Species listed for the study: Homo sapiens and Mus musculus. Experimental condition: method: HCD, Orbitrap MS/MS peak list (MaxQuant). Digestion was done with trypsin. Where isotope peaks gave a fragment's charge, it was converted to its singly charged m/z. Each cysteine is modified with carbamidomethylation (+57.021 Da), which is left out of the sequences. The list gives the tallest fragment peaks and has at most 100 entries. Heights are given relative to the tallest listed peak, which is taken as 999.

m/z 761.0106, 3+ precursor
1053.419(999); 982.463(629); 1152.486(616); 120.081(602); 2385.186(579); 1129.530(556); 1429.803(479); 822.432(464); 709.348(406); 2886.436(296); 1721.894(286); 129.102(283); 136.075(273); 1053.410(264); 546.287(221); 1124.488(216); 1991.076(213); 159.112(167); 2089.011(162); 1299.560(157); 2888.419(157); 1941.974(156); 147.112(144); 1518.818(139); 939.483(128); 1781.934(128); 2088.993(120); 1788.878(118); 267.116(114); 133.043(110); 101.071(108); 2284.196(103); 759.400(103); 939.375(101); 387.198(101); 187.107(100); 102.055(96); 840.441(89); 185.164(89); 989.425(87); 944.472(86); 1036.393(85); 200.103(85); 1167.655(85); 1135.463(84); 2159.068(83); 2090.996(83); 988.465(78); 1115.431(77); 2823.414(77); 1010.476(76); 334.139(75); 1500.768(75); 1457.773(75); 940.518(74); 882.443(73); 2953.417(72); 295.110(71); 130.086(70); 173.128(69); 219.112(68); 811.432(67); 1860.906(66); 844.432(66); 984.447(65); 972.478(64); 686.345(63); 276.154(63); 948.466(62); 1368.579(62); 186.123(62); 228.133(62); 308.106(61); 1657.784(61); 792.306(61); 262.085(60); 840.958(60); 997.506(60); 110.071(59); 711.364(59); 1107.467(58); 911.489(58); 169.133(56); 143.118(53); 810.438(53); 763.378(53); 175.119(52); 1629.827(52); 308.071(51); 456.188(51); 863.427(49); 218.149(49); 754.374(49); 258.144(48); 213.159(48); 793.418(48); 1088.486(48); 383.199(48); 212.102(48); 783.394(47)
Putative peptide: M(ox)NCDRVFNVFCLYGNVEK, probability 99%
Modified residues: oxidation on M1 | Calculated mass: 2280.0126 Da | Precursor error: -1.1 ppm | Matched intensity: 47% | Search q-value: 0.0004 | Observed mass: 2280.010 Da
Ion assignments: imm. E (102.055), imm. F (120.081), y1-H2O (129.102), y1-NH3 (130.086), imm. C(cam) (133.043), imm. Y (136.075), y1 (147.112), y2-H2O (258.144), b2 (262.085), y2 (276.154), internal FC (308.106), y5 (546.287), y6 (709.348), b6 (792.306), y7 (822.432), b7 (939.375), y8 (982.463), b8-CH4SO (989.425), y16 2+ (1010.476), b8-NH3 (1036.393), b8 (1053.419), b9-CH4SO (1088.486), a9 (1124.488), y9 (1129.530), b9-NH3 (1135.463), b9 (1152.486), b10 (1299.560)